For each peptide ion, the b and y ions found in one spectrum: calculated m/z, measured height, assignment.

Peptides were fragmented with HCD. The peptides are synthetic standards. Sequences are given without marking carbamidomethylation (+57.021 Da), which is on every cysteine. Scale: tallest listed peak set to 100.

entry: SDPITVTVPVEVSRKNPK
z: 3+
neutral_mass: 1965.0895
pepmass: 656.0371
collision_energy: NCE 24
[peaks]
203.066 <54.3%> b2
244.166 <15.3%> y2
300.119 <16.9%> b3
413.203 <10.2%> b4
514.251 <6.8%> b5
577.338 <11.9%> y10 2+
613.319 <25.4%> b6
626.872 <71.2%> y11 2+
642.405 <11.9%> y5
677.396 <39.0%> y12 2+
726.930 <27.1%> y13 2+
740.904 <18.6%> b14 2+
777.454 <83.1%> y14 2+
804.951 <13.6%> b15 2+
828.505 <6.8%> y7
833.996 <100.0%> y15 2+
861.973 <27.1%> b16 2+
882.523 <15.3%> y16 2+
1153.669 <3.4%> y10

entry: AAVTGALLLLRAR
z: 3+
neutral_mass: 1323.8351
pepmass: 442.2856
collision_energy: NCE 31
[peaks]
143.081 <12.0%> b2
175.119 <4.0%> y1
242.150 <8.0%> b3
246.156 <2.0%> y2
343.198 <4.0%> b4
427.800 <4.0%> y7 2+
463.319 <6.0%> y8 2+
491.830 <48.0%> y9 2+
515.341 <1.0%> y4
542.353 <100.0%> y10 2+
591.888 <53.0%> y11 2+
627.406 <13.0%> y12 2+
628.425 <4.0%> y5
854.593 <1.0%> y7

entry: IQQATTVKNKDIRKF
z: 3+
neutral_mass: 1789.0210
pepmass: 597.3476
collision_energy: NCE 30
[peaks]
166.086 <2.6%> y1
242.150 <38.5%> b2
370.208 <3.8%> b3
460.769 <2.6%> y7 2+
524.817 <2.6%> y8 2+
563.366 <16.7%> y4
574.351 <2.6%> y9 2+
624.875 <6.4%> y10 2+
675.399 <16.7%> y11 2+
678.393 <3.8%> y5
710.917 <34.6%> y12 2+
774.946 <100.0%> y13 2+
806.488 <1.3%> y6
838.976 <6.4%> y14 2+
920.531 <3.8%> y7
1048.626 <2.6%> y8

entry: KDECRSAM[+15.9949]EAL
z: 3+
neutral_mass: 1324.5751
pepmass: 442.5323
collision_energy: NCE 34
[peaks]
132.102 <72.0%> y1
203.139 <11.0%> y2
244.129 <7.0%> b2
345.155 <1.0%> b5 2+
373.172 <3.0%> b3
388.671 <4.0%> b6 2+
424.190 <64.0%> b7 2+
497.708 <100.0%> b8 2+
562.229 <94.0%> b9 2+
597.748 <17.0%> b10 2+
689.304 <2.0%> b5
776.336 <1.0%> b6
847.373 <3.0%> b7
994.408 <2.0%> b8

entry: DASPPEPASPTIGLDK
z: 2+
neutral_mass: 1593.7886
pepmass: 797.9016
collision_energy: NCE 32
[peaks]
147.113 <3.0%> y1
187.071 <5.0%> b2
262.140 <6.0%> y2
274.103 <3.0%> b3
371.156 <1.0%> b4
375.224 <1.0%> y3
432.245 <8.0%> y4
499.779 <5.0%> y10 2+
545.329 <3.0%> y5
612.827 <5.0%> y12 2+
661.354 <100.0%> y13 2+
743.430 <12.0%> y7
830.462 <5.0%> y8
901.499 <1.0%> y9
998.552 <30.0%> y10
1127.594 <4.0%> y11
1224.647 <17.0%> y12
1321.700 <5.0%> y13

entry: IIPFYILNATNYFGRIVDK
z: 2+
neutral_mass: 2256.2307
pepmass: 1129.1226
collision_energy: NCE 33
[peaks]
147.113 <25.0%> y1
227.175 <50.0%> b2
262.140 <32.2%> y2
361.208 <25.0%> y3
474.292 <10.7%> y4
630.393 <7.1%> y5
634.360 <100.0%> b5
687.415 <42.8%> y6
747.444 <28.6%> b6
834.483 <32.2%> y7
893.978 <10.7%> y15 2+
997.547 <17.9%> y8
998.556 <25.0%> b17 2+
1016.039 <46.4%> y17 2+
1111.589 <25.0%> y9
1212.637 <50.0%> y10
1283.674 <32.2%> y11
1397.717 <78.6%> y12
1510.801 <46.4%> y13

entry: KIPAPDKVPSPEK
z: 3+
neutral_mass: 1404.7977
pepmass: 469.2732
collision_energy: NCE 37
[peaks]
147.113 <17.7%> y1
242.186 <11.8%> b2
276.155 <9.8%> y2
279.150 <9.8%> y5 2+
373.208 <96.1%> y3
410.276 <3.9%> b4
460.240 <25.5%> y4
498.772 <35.3%> y9 2+
534.290 <9.8%> y10 2+
557.293 <100.0%> y5
582.817 <3.9%> y11 2+
622.356 <3.9%> b6
656.361 <13.7%> y6
750.451 <3.9%> b7
784.456 <9.8%> y7
899.483 <9.8%> y8
996.536 <19.6%> y9
1067.573 <3.9%> y10

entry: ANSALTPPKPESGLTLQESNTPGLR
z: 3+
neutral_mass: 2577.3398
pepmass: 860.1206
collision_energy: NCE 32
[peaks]
175.119 <14.7%> y1
186.087 <16.8%> b2
273.119 <23.2%> b3
344.156 <13.7%> b4
345.224 <3.2%> y3
442.277 <62.1%> y4
457.241 <9.5%> b5
543.325 <18.9%> y5
558.288 <15.8%> b6
657.368 <22.1%> y6
682.364 <5.3%> b14 2+
732.888 <3.2%> b15 2+
744.400 <65.3%> y7
789.430 <2.1%> b16 2+
849.936 <5.3%> y16 2+
873.442 <72.6%> y8
880.489 <2.1%> b9
913.984 <4.2%> y17 2+
962.510 <9.5%> y18 2+
1001.501 <74.8%> y9
1011.037 <100.0%> y19 2+
1061.561 <15.8%> y20 2+
1106.584 <4.2%> b11
1114.585 <21.1%> y10
1118.103 <4.2%> y21 2+
1153.621 <4.2%> y22 2+
1197.137 <3.2%> y23 2+
1215.633 <16.8%> y11
1250.638 <8.4%> b13
1363.722 <9.5%> b14
1385.738 <3.2%> y13
1464.769 <6.3%> b15
1472.770 <2.1%> y14
1577.853 <2.1%> b16
1698.866 <10.5%> y16

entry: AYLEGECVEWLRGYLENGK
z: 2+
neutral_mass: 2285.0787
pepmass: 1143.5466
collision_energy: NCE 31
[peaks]
147.113 <8.3%> y1
204.134 <41.7%> y2
235.108 <100.0%> b2
318.177 <70.8%> y3
348.192 <45.8%> b3
447.220 <41.7%> y4
477.234 <12.5%> b4
534.256 <8.3%> b5
560.304 <29.2%> y5
663.298 <12.5%> b6
723.367 <8.3%> y6
780.389 <25.0%> y7
812.401 <12.5%> y13 2+
823.329 <12.5%> b7
876.922 <8.3%> y14 2+
905.433 <45.8%> y15 2+
922.398 <8.3%> b8
936.490 <41.7%> y8
969.954 <20.8%> y16 2+
1026.496 <25.0%> y17 2+
1049.574 <25.0%> y9
1051.440 <8.3%> b9
1108.028 <4.2%> y18 2+
1235.653 <33.3%> y10
1364.696 <25.0%> y11
1463.764 <8.3%> y12
1623.795 <8.3%> y13
1809.859 <4.2%> y15